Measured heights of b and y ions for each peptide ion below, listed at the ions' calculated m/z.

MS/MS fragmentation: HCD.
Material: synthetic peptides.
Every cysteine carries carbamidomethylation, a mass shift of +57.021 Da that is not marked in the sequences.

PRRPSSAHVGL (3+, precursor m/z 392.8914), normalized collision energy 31
[132.102,90][y(1)+] [189.123,108][y(2)+]
[341.193,56][b(6)++] [376.712,328][b(7)++]
[445.241,1000][b(8)++] [494.775,19][b(9)++]
[523.286,29][b(10)++] [752.416,104][b(7)+]

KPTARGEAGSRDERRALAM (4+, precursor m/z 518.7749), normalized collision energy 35
[150.058,14][y(1)+] [221.095,7][y(2)+]
[226.155,11][b(2)+] [359.213,13][y(6)++]
[409.546,15][b(12)+++] [423.734,306][y(7)++]
[444.898,34][y(12)+++] [478.251,6][b(10)++]
[481.248,15][y(8)++] [556.302,6][b(11)++]
[559.298,6][y(9)++] [561.318,5][y(5)+]
[582.632,9][y(16)+++] [613.815,193][b(12)++]
[616.315,87][y(17)+++] [631.325,12][y(11)++]
[641.680,6][b(18)+++] [648.666,1000][y(18)+++]
[666.844,9][y(12)++] [717.419,11][y(6)+]
[740.405,9][b(7)+] [759.876,7][y(14)++]
[846.461,18][y(7)+]

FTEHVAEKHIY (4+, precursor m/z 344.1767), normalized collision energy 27
[182.081,1000][y(1)+] [280.663,60][y(4)++]
[295.165,264][y(2)+] [332.847,141][y(8)+++]
[380.703,148][y(6)++] [409.544,465][y(10)+++]
[430.237,125][y(7)++] [432.224,208][y(3)+]
[498.767,676][y(8)++] [560.319,137][y(4)+]
[563.288,292][y(9)++] [689.362,130][y(5)+]
[760.399,288][y(6)+] [814.373,55][b(7)+]
[859.467,127][y(7)+]

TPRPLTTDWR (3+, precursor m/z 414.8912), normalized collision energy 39
[175.119,304][y(1)+] [178.108,26][b(3)++]
[199.108,47][b(2)+] [226.634,30][b(4)++]
[283.176,198][b(5)++] [355.209,134][b(3)+]
[361.198,1000][y(2)+] [476.225,106][y(3)+]
[522.783,20][y(8)++] [565.346,107][b(5)+]
[571.309,80][y(9)++] [577.273,87][y(4)+]
[678.321,64][y(5)+] [888.457,46][y(7)+]

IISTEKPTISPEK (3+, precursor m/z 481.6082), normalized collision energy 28
[147.113,42][y(1)+] [187.108,8][y(3)++]
[227.175,124][b(2)+] [314.207,6][b(3)+]
[373.208,52][y(3)+] [386.216,16][y(7)++]
[450.263,28][y(8)++] [460.240,39][y(4)+]
[514.785,13][y(9)++] [565.309,52][y(10)++]
[573.324,15][y(5)+] [608.825,1000][y(11)++]
[665.367,185][y(12)++] [674.372,12][y(6)+]
[771.425,159][y(7)+] [899.520,19][y(8)+]
[1028.562,14][y(9)+]

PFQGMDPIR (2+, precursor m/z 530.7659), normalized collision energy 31
[175.119,263][y(1)+] [245.128,535][b(2)+]
[288.203,35][y(2)+] [373.187,207][b(3)+]
[385.256,838][y(3)+] [482.239,29][y(8)++]
[500.283,105][y(4)+] [631.323,96][y(5)+]
[676.276,103][b(6)+] [688.345,771][y(6)+]
[816.403,1000][y(7)+] [963.472,512][y(8)+]

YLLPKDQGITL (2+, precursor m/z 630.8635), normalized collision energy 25
[132.102,42][y(1)+] [233.150,519][y(2)+]
[277.155,833][b(2)+] [346.234,7][y(3)+]
[390.239,212][b(3)+] [436.248,58][y(8)++]
[458.250,23][b(8)++] [487.292,7][b(4)+]
[492.790,179][y(9)++] [514.792,29][b(9)++]
[531.314,9][y(5)+] [565.316,96][b(10)++]
[646.341,7][y(6)+] [730.413,11][b(6)+]
[774.436,22][y(7)+] [858.472,23][b(7)+]
[871.488,1000][y(8)+] [915.493,114][b(8)+]
[984.572,334][y(9)+] [1028.578,346][b(9)+]
[1097.656,19][y(10)+] [1129.625,43][b(10)+]

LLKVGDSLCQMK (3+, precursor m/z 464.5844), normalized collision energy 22
[147.113,71][y(1)+] [227.175,138][b(2)+]
[278.153,47][y(2)+] [283.625,87][y(4)++]
[313.697,40][b(6)++] [340.167,79][y(5)++]
[355.270,10][b(3)+] [357.213,68][b(7)++]
[383.683,43][y(6)++] [406.212,73][y(3)+]
[413.755,36][b(8)++] [441.196,11][y(7)++]
[454.339,14][b(4)+] [493.771,14][b(9)++]
[519.241,29][y(9)++] [566.242,833][y(4)+]
[583.289,950][y(10)++] [623.320,14][b(11)++]
[626.387,72][b(6)+] [639.831,1000][y(11)++]
[679.327,110][y(5)+] [713.419,281][b(7)+]
[766.359,64][y(6)+] [826.503,31][b(8)+]
[938.407,39][y(8)+] [1037.475,72][y(9)+]

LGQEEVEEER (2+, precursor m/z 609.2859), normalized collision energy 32
[171.113,161][b(2)+] [175.119,240][y(1)+]
[299.171,271][b(3)+] [304.162,286][y(2)+]
[428.214,94][b(4)+] [433.204,336][y(3)+]
[524.233,43][y(8)++] [557.257,31][b(5)+]
[562.247,692][y(4)+] [661.315,693][y(5)+]
[790.358,764][y(6)+] [919.400,1000][y(7)+]
[1047.459,128][y(8)+] [1104.480,580][y(9)+]

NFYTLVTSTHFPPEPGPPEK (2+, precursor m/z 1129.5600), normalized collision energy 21
[470.261,101][y(4)+] [624.335,774][y(6)+]
[738.382,140][b(6)+] [917.473,147][y(17)++]
[947.483,1000][y(9)+] [999.004,97][y(18)++]
[1094.552,304][y(10)+] [1164.568,217][b(10)+]
[1231.611,96][y(11)+] [1311.637,795][b(11)+]
[1332.658,90][y(12)+] [1419.690,151][y(13)+]
[1520.738,299][y(14)+] [1634.785,401][b(14)+]

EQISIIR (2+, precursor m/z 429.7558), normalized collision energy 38
[175.119,415][y(1)+] [258.108,90][b(2)+]
[288.203,259][y(2)+] [401.287,172][y(3)+]
[488.319,1000][y(4)+] [601.403,549][y(5)+]
[729.462,18][y(6)+]

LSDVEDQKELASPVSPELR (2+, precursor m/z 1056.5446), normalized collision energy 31
[175.119,137][y(1)+] [201.123,20][b(2)+]
[288.203,255][y(2)+] [316.150,272][b(3)+]
[415.219,137][b(4)+] [417.246,17][y(3)+]
[514.298,377][y(4)+] [544.261,97][b(5)+]
[601.330,348][y(5)+] [659.288,169][b(6)+]
[663.375,64][y(12)++] [700.399,29][y(6)+]
[727.404,135][y(13)++] [784.918,112][y(14)++]
[787.347,168][b(7)+] [797.452,1000][y(7)+]
[849.439,96][y(15)++] [884.484,917][y(8)+]
[898.973,217][y(16)++] [915.442,104][b(8)+]
[955.521,768][y(9)+] [1000.003,97][y(18)++]
[1044.484,295][b(9)+] [1068.605,580][y(10)+]
[1157.568,219][b(10)+] [1197.647,721][y(11)+]
[1228.606,171][b(11)+] [1315.638,160][b(12)+]
[1325.742,361][y(12)+] [1453.801,193][y(13)+]
[1511.759,46][b(14)+] [1568.828,147][y(14)+]
[1598.791,59][b(15)+] [1697.870,100][y(15)+]

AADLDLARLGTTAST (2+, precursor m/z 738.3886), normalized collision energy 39
[120.066,216][y(1)+] [143.081,531][b(2)+]
[207.098,258][y(2)+] [258.108,1000][b(3)+]
[371.193,73][b(4)+] [486.219,139][b(5)+]
[599.304,49][b(6)+] [650.336,10][y(7)+]
[670.341,27][b(7)+] [806.437,122][y(8)+]
[826.442,165][b(8)+] [877.474,240][y(9)+]
[939.526,34][b(9)+] [990.558,231][y(10)+]
[996.547,73][b(10)+] [1097.595,43][b(11)+]
[1105.585,273][y(11)+] [1198.643,62][b(12)+]
[1218.669,65][y(12)+] [1269.680,28][b(13)+]
[1333.696,61][y(13)+]